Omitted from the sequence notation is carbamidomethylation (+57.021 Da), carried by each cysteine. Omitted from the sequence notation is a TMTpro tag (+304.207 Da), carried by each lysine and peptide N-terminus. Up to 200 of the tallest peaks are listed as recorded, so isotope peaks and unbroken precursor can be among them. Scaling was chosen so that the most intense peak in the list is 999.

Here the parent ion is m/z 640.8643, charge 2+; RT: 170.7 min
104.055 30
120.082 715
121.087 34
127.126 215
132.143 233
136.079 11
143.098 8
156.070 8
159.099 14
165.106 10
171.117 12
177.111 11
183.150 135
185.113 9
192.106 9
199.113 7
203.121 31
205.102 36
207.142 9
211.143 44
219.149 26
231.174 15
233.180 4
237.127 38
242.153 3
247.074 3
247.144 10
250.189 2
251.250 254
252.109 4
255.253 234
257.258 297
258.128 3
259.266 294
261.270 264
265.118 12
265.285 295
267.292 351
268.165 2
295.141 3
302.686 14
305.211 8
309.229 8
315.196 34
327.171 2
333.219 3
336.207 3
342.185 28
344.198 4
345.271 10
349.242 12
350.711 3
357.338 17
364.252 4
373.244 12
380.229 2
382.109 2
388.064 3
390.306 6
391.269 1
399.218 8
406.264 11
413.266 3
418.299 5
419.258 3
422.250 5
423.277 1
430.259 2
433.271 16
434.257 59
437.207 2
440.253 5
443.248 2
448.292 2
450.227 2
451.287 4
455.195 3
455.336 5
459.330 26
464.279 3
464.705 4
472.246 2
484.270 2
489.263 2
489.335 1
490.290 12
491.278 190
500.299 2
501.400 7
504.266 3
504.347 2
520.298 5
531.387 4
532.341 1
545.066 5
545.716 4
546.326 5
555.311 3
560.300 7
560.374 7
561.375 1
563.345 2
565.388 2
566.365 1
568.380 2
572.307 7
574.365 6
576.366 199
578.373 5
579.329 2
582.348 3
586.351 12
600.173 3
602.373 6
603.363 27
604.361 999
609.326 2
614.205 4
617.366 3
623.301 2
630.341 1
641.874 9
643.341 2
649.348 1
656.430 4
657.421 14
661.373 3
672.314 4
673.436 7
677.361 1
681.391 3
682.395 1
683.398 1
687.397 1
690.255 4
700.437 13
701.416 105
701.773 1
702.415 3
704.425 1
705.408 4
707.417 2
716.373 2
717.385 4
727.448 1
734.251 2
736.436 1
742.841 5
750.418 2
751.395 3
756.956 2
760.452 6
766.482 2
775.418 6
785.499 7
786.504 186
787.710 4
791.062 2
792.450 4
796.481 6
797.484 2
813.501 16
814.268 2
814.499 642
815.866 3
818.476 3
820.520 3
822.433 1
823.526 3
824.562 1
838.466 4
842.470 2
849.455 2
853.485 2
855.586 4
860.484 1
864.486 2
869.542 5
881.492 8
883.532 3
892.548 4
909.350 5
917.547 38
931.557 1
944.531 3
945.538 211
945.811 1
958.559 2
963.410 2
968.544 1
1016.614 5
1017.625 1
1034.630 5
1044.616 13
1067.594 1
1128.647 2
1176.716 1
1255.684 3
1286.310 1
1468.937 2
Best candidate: EGLPLMVFA
How sure: firm
Modifications: only the fixed ones
Elemental formula: C54[13C]7H98N10[15N]2O15S
Monoisotopic mass: 1279.7171 Da
Precursor mass error: -2.4 ppm
Share of listed intensity explained: 59%
Bonds covered: 7 of 8
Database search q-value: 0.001
Cleavage: one end was not made by the enzyme
Residues whose order the peaks leave open: F8-A9
Identified fragments:
immonium M 104.06
immonium F 120.08
immonium F isotope 121.09
tag reporter 127.13
tag reporter 132.14
int(LP-CO) 183.15
int(LP) 211.14
int(VF-CO) 219.15
int(VF) 247.14
int(GLP) 268.17
int(PLM) 342.19
int(LMV) 344.20
a1 406.26
b1 434.26
b2 491.28
a3 576.37
b3-H2O 586.35
b3 604.36
b4 701.42
b4 isotope 702.42
a5 786.50
b5-H2O 796.48
b5-H2O isotope 797.48
b5 814.50
a6 917.55
b6 945.54
a7 1016.61
a7 isotope 1017.63
b7 1044.62

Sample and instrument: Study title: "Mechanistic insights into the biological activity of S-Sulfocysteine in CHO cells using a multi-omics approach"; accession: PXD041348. Species of origin: Cricetulus griseus. Experimental condition: run type: fraction series; strain: CHO-K1 GS; material: cells; extract: tryptic peptides, high pH reversed-phase fraction; fraction: fraction 3. The peptides result from digestion with trypsin. Instrument used: timsTOF Pro.